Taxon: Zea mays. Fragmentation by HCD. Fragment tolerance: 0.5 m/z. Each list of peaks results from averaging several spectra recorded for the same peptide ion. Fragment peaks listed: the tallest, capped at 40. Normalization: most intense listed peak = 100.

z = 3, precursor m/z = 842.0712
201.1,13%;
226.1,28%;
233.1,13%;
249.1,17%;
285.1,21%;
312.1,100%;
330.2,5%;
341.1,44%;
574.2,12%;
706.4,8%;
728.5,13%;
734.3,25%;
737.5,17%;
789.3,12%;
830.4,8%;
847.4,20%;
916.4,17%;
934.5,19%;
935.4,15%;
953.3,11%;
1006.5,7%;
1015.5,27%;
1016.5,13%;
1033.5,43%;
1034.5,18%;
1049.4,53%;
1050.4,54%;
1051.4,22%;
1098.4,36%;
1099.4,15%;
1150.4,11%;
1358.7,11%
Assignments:
312.1,y2
574.2,y4
953.3,y7
1050.4,y8
1098.4,y18++
734.3,b6
847.4,b7
934.5,b8
1033.5,b9
1049.4,b18++
737.5,y12-H2O++
916.4,b8-H2O
1015.5,b9-H2O
706.4,a6
830.4,b7-NH3 or y14-H2O++
1034.5,b9 M+1
1051.4,y8 M+1
Candidate: KAEEYLLSVPQDTPYSEFN[Deamidated]HR
Match probability: 75%
Could also be: KAEEYLLSVPQ[Deamidated]DTPYSEFNHR 20%
Organism: Zea mays